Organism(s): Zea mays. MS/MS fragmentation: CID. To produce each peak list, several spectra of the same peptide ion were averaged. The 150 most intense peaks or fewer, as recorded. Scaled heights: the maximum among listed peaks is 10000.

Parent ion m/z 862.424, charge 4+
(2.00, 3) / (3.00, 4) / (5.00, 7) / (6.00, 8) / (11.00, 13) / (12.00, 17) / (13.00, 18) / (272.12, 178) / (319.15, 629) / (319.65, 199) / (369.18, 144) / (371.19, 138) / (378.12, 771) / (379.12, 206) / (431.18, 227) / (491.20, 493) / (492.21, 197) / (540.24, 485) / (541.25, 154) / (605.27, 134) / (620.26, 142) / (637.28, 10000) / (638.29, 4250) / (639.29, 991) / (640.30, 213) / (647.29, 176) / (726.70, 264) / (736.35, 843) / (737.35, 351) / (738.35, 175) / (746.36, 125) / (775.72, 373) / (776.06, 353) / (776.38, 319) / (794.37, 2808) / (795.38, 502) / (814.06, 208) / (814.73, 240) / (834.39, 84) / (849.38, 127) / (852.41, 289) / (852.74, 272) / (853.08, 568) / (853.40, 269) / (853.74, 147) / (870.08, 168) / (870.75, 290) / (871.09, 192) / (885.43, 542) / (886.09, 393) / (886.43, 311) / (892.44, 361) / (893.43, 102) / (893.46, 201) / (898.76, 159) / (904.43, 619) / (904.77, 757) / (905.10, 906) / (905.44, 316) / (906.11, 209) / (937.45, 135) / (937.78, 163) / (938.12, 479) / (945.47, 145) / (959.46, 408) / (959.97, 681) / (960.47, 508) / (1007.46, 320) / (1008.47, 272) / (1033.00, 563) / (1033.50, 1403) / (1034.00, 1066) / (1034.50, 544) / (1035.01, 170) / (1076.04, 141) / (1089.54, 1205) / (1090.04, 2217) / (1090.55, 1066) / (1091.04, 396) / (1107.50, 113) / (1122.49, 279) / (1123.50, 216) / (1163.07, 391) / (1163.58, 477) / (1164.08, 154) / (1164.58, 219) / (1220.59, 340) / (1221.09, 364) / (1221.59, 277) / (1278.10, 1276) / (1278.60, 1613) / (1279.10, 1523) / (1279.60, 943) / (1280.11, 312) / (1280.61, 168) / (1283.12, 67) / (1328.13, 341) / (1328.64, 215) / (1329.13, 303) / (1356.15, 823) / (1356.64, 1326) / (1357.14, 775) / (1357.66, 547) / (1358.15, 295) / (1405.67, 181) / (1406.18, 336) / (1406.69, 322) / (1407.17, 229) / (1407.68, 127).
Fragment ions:
y4	540.24
y5	637.28
y5++	319.15
y6	736.35
y8	892.44
y9	1007.46
y10	1122.49
b17++	1033.00
b18++	1089.54
b18+++	726.70
b19++	1163.07
b19+++	775.72
b20++	1220.59
b20+++	814.06
b21++	1278.10
b21+++	852.41
b22+++	885.43
b23++	1356.15
b23+++	904.43
b24++	1405.67
b24+++	937.45
y5-NH3	620.26
internal-DVG	272.12
internal-DVGV	371.19
internal-FDD	378.12
internal-LFDD	491.20
y5++ M+1	319.65
internal-FDD M+1	379.12
internal-LFDD M+1	492.21
y4 M+1	541.25
y5 M+1	638.29
y5 M+2	639.29
y5 M+3	640.30
y6 M+1	737.35
y6 M+2	738.35
b19+++ M+1	776.06
b19+++ M+2	776.38
b21+++ M+1	852.74
b21+++ M+2	853.08
b21+++ M+3	853.40
y8 M+1	893.43
b23+++ M+1	904.77
b23+++ M+2	905.10
b23+++ M+3	905.44
b24+++ M+1	937.78
b24+++ M+2	938.12
y9 M+1	1008.47
b18++ M+1	1090.04
b18++ M+2	1090.55
b18++ M+3	1091.04
y10 M+1	1123.50
b19++ M+1	1163.58
b19++ M+2	1164.08
b19++ M+3	1164.58
b20++ M+1	1221.09
b20++ M+2	1221.59
b21++ M+1	1278.60
b21++ M+2	1279.10
b21++ M+3	1279.60
b23++ M+1	1356.64
b23++ M+2	1357.14
b23++ M+3	1357.66
b24++ M+1	1406.18
b24++ M+2	1406.69
b24++ M+3	1407.17
Best candidate: VFDFLSHLPESLHTFFFLFDDVGVPSDYR
Match confidence: probable, 90%
Modified residues: none
Monoisotopic mass: 3445.6659 Da
Explained intensity: 77%
Bonds covered: 9 of 28
Taxon: Zea mays